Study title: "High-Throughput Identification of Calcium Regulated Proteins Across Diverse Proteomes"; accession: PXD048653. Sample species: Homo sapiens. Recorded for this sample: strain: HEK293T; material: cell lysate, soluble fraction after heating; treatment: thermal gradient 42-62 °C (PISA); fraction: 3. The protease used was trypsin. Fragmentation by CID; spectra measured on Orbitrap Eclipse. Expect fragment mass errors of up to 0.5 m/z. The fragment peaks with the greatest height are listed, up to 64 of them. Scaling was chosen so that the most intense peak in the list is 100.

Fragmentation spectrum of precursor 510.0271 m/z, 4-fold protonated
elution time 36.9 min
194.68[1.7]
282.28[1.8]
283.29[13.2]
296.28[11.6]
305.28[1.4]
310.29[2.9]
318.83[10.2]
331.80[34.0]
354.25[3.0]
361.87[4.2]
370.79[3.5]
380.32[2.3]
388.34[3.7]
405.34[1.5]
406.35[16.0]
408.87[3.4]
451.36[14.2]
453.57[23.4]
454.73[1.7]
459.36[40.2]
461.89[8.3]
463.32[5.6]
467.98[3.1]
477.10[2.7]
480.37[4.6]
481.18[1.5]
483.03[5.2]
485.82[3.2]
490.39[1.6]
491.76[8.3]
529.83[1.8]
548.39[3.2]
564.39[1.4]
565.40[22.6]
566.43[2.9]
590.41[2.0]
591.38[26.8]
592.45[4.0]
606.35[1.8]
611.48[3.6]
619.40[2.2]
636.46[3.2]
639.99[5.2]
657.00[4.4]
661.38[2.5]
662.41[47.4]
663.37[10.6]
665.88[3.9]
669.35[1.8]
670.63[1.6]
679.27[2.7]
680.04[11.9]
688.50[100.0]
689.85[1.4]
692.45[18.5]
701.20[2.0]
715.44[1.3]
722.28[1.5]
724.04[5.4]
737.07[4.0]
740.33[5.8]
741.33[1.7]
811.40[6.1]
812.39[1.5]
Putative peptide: [TMTpro]-TGQAPGYSYTAANK[TMTpro], probability 0.99
PTMs: a TMTpro tag on the N-terminus and a TMTpro tag on K14; Calculated mass: 2036.0824 Da; Mass error: -1.5 ppm; Bonds covered: 10 of 13; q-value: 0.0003; Protein: Cytochrome c (CYCS, P99999); Protein positions: 41-54; Precursor neutral mass: 2036.079 Da; Stretches of unproven order: Y7-T10
Annotation: y_1 (451.36), y_2 (565.40), y_2^2 (283.29), y_3 (636.46), y_3^2 (318.83), y_4^2 (354.25), y_8^2 (611.48), y_9^2 (639.99), y_10^2 (688.50), y_11^2 (724.04), b_1 (406.35), b_2 (463.32), b_3 (591.38), b_3^2 (296.28), b_4 (662.41), b_4^2 (331.80), b_10^2 (665.88), b_12^2 (737.07), y_2-NH3 (548.39), y_3-NH3 (619.40), b_11-H2O^2 (692.45), y_2+i (566.43), b_3+i (592.45), b_4+i (663.37)